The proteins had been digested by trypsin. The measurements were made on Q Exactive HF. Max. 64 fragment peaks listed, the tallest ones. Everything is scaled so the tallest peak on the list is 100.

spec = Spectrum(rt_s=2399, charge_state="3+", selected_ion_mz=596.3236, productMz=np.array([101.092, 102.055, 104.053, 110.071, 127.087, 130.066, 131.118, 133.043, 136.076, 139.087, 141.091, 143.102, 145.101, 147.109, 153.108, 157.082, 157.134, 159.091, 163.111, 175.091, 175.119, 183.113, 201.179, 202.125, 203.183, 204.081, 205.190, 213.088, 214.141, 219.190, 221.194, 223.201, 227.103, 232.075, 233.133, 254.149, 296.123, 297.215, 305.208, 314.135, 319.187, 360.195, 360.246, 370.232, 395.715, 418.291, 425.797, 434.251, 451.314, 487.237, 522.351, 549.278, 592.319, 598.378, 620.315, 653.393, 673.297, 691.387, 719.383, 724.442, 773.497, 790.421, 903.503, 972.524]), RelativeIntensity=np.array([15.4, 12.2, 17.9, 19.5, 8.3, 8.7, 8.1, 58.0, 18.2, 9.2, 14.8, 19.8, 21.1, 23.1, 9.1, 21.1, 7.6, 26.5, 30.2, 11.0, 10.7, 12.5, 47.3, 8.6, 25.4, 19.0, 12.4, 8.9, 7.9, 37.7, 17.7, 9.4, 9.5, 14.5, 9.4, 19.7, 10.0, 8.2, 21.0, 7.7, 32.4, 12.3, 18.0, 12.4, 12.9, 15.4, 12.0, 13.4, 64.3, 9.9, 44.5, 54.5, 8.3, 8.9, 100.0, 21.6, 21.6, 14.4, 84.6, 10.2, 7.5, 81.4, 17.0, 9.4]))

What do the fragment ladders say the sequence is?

The precursor is at m/z 596.3236, its charge is 3+, and its neutral mass is 1785.949 Da.

The y ions, taken from the C-terminus, build up from water plus a proton (19.018):
y1 451.314: +432.296 = K(+304.21)
y2 522.351: +71.037 = A
y3 653.393: +131.042 = M
From: last y ion; to: whole peptide (MH+); difference: 1133.56 = an open gap

b series, read from the N-terminus, beginning at a proton (1.007):
b1 434.251: +433.244 = E with the terminal +304.21
b2 549.278: +115.027 = D
b3 620.315: +71.037 = A
b4 719.383: +99.068 = V
b5 790.421: +71.038 = A
b6 903.503: +113.082 = L/I

Given the precursor mass, the b ion at 903.503 and the y ion at 653.393 break bonds that are 231.07 apart: tentatively A + C(+57.02), order unknown

What the steps support is [iTRAQ8plex]-EDAVAL{231.07}MAK[iTRAQ8plex]; they leave the rest open. Leu and Ile weigh the same, so both are written L.

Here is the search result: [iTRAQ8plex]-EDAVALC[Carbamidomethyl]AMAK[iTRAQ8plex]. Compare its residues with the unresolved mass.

231.07: C[Carbamidomethyl]A, 231.068 by calculation
Whole peptide: calculated 1785.958 Da, measured 1785.949.

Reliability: confident
Peak annotations: {"E immonium": 102.055, "M immonium": 104.053, "C(cam) immonium": 133.043, "intact tag": 305.208, "b1": 434.251, "y1": 451.314, "y2": 522.351, "b2": 549.278, "a3": 592.319, "b3": 620.315, "y3": 653.393, "a4": 691.387, "b4": 719.383, "b5": 790.421, "b6": 903.503}